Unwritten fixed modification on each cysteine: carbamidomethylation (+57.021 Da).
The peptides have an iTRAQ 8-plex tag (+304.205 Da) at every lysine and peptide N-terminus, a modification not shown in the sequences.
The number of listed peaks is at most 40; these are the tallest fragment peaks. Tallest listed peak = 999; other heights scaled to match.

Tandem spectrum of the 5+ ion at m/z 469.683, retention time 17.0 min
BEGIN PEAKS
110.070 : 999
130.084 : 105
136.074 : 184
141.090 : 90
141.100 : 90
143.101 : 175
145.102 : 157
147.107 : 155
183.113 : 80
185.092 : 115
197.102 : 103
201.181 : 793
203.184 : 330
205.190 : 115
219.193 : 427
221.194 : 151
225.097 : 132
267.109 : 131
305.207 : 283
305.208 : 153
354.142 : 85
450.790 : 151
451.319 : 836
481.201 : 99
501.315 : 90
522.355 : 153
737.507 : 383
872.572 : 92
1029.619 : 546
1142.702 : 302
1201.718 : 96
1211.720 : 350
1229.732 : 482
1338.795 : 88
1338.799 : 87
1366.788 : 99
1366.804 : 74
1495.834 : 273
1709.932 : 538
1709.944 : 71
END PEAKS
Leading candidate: KYELSHEVDLAK
Confidence: 0.99
Mods: only the fixed ones; Monoisotopic mass: 2343.3566 Da; Explained intensity: 62%; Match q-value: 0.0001
Ion assignments:
mz,ion
110.07,immonium H
451.32,y1
1029.62,b3
1709.93,b9
1229.73,b5
737.51,b1
1211.72,b5-H2O
1142.70,b4
1495.83,b7
136.07,immonium Y
522.36,y2
450.79,b2++
225.10,int SH
267.11,int HE
197.10,int SH-CO
1366.79,b6
481.20,int HEVD
872.57,a2
1338.80,a6
354.14,int SHE

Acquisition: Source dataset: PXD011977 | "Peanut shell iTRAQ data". Taxon: Arachis hypogaea. Sample conditions: run type: fraction series; material: shell; extract: high-pH reversed-phase peptide fraction; itraq channels: mixed treatment conditions. Proteins were subjected to digestion with trypsin. These spectra were measured on TripleTOF 5600.